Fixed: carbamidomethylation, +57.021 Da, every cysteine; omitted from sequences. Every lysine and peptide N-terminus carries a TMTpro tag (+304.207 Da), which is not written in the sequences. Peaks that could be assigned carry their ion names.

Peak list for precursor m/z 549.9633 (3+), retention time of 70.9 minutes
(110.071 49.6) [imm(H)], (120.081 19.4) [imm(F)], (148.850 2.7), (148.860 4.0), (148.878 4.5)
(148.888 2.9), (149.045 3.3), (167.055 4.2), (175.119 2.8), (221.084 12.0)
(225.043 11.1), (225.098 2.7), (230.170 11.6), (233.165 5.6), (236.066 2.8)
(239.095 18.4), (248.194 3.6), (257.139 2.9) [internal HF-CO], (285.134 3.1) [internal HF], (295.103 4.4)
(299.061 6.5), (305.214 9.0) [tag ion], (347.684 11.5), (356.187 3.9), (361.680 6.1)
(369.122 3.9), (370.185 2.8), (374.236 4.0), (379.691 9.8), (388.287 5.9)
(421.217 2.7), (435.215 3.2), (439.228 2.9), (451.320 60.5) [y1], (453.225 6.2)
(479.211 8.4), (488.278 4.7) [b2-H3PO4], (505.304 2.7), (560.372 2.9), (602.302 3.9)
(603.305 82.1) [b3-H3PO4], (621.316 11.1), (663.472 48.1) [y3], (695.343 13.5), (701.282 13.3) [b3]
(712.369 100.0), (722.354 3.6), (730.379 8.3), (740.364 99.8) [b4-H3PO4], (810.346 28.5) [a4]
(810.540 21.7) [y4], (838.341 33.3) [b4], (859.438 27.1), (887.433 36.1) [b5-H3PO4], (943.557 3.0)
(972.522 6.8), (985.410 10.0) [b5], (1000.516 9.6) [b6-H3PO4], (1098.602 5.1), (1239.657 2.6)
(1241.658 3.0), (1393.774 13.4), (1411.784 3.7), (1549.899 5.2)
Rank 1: S(+79.97)NDHFIVK
Conf.: 99%
Modified residues: phosphorylation on S1
Chemical formula: C59[13C]14H117N14[15N]4O22P
Precursor error: +0.1 ppm
Intensity explained: 58%
Bond coverage: 4 of 7
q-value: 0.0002
Protein match: CASP8-associated protein 2 (Casp8ap2, Q9WUF3)
Residues: 1516-1523
Taxon: Mus musculus
Order not fixed by the main ion series: S1-D3, I6-V7

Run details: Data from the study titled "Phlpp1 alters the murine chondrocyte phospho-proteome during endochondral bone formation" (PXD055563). The sample under study is from Mus musculus. Sample details: material: chondrocytes; extract: phosphopeptide enriched (Fe-NTA); fraction: 10. The enzyme used for digestion was trypsin. Spectra were acquired on Orbitrap Fusion Lumos.